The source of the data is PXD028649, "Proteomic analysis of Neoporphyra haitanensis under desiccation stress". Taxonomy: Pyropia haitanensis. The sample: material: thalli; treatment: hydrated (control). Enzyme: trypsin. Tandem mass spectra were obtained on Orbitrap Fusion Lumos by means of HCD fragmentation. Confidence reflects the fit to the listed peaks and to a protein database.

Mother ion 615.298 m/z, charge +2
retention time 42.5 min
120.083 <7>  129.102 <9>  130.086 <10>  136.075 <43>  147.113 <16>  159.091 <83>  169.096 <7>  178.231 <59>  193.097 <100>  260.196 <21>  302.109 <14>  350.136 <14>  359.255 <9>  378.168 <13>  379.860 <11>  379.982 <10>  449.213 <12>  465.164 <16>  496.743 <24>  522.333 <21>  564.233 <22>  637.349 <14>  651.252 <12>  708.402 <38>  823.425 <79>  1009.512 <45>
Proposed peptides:
- GYWDADYVIK, probability 99%
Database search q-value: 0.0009 | Measured neutral mass: 1228.581 Da
What each peak is: 129.102 -> y1-H2O, 130.086 -> y1-NH3, 136.075 -> imm(Y), 147.113 -> y1, 159.091 -> imm(W), 193.097 -> a2, 260.196 -> y2, 350.136 -> internal-ADY, 378.168 -> internal-DYV, 465.164 -> internal-DADY, 496.743 -> y8-NH3++, 522.333 -> y4, 637.349 -> y5, 708.402 -> y6, 823.425 -> y7, 1009.512 -> y8